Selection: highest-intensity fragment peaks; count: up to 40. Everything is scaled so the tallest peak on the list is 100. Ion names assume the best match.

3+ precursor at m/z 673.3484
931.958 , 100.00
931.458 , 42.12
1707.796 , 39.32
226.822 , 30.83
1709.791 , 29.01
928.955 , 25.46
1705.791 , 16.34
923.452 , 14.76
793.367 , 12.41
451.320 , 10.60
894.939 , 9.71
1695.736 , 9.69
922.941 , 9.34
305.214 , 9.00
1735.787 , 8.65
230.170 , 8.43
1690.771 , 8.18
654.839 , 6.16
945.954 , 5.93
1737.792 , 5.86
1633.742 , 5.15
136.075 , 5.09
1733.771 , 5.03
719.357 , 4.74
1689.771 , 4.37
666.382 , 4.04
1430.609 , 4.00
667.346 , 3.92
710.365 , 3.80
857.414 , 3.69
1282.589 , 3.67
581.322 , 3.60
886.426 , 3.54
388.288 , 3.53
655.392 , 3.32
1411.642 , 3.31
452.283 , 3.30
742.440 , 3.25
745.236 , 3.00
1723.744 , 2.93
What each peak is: 136.075 imm Y, 305.214 whole tag, 451.320 y1, 452.283 b1, 581.322 b2, 654.839 y8^2, 667.346 p-H2O^3, 710.365 b3, 719.357 y9^2, 742.440 y3
Rank 1: (+304.21)-FEELNSTEYQK(+304.21) plus a sodium ion in place of a proton (+21.982 Da), site not determined
Estimated probability: 35%
Lower-ranked matches: nothing close
Measured neutral mass: 2017.023 Da

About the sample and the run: Protease used: trypsin. Source instrument: Orbitrap Fusion Lumos.